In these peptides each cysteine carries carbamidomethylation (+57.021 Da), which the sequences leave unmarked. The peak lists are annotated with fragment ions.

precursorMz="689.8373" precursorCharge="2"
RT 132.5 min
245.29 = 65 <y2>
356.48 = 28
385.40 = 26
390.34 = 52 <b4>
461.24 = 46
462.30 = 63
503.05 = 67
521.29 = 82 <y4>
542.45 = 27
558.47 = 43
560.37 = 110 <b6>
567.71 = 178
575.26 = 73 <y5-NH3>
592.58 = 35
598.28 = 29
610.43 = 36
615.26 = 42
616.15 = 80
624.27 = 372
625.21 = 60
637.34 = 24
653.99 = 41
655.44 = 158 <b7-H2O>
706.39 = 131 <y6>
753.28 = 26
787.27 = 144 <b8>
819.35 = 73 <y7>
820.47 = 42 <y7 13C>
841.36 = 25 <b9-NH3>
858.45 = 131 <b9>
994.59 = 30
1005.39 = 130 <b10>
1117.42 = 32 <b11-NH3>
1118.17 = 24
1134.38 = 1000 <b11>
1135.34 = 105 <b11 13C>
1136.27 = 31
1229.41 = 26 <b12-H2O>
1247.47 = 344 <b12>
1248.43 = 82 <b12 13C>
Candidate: DGCGGLLNAFELI 0.99
PTMs: only the fixed ones
Theoretical neutral mass: 1377.6599 Da
Intensity explained: 68%
Bonds covered: 8 of 12
Protein match: Probable methionine--tRNA ligase, cytoplasmic (rar1, Q9UUF2)
Protein's organism: Schizosaccharomyces pombe
Measured neutral mass: 1377.660 Da
Residues whose order the peaks leave open: D1-G4, G5-L6

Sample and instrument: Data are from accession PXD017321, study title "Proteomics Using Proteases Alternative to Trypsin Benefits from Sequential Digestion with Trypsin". Sample from Schizosaccharomyces pombe OY26. Conditions of this sample: strain: oy26; material: whole cell lysate; extract: in-gel digest with AspN. Proteins were subjected to digestion with Asp-N. How were the spectra acquired? On LTQ Orbitrap Elite, using CID. Expect fragment mass errors of up to 0.5 m/z.